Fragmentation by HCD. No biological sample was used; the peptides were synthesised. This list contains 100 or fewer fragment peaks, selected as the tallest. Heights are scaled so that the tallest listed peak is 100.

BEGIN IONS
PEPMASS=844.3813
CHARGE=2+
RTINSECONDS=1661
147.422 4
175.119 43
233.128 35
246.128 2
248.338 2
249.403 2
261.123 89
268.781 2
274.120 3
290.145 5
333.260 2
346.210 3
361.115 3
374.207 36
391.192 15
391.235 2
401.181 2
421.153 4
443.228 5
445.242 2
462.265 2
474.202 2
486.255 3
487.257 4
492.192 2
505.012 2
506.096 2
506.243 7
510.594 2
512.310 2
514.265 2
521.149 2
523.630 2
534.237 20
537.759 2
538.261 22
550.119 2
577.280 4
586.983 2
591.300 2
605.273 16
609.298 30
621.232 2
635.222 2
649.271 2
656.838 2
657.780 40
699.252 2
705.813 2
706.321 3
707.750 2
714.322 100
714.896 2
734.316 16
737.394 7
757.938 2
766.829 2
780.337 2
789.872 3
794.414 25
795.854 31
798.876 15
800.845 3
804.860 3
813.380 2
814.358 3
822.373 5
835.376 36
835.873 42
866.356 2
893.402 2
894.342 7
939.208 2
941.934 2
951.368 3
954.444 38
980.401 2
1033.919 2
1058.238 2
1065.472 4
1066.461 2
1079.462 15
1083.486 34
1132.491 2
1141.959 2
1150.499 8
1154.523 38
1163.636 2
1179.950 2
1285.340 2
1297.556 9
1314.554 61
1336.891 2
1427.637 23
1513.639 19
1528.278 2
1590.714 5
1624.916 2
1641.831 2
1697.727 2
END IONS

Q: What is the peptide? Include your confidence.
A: PYIC[+57.0215]AEC[+57.0215]GKAFTDR
P(correct): 0.99
Lower-ranked matches: none found

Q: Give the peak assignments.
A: 175.119: y1; 233.128: a2; 246.128: internal-IC[+57.0215]-28; 261.123: b2; 274.120: internal-IC[+57.0215]; 290.145: y2; 346.210: a3; 361.115: internal-C[+57.0215]AE; 374.207: b3; 391.192: y3; 474.202: internal-IC[+57.0215]AE; 506.243: a4; 521.149: internal-C[+57.0215]AEC[+57.0215]; 534.237: b4; 538.261: y4; 577.280: a5; 605.273: b5; 609.298: y5; 649.271: y11-17^2; 657.780: y11^2; 705.813: y12-17^2; 706.321: a6; 714.322: y12^2; 734.316: b6; 737.394: y6; 794.414: y7; 795.854: y13^2; 835.376: precursor-18^2; 835.873: precursor-17^2; 866.356: a7; 894.342: b7; 951.368: b8; 954.444: y8; 1065.472: y9-18; 1066.461: y9-17; 1079.462: b9; 1083.486: y9; 1132.491: b10-18; 1150.499: b10; 1154.523: y10; 1297.556: b11; 1314.554: y11; 1427.637: y12; 1513.639: b13

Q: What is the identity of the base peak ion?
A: Ion: y12^2. m/z: 714.322. Corresponds to the last 12 residues (ICAECGKAFTDR), charge 2+.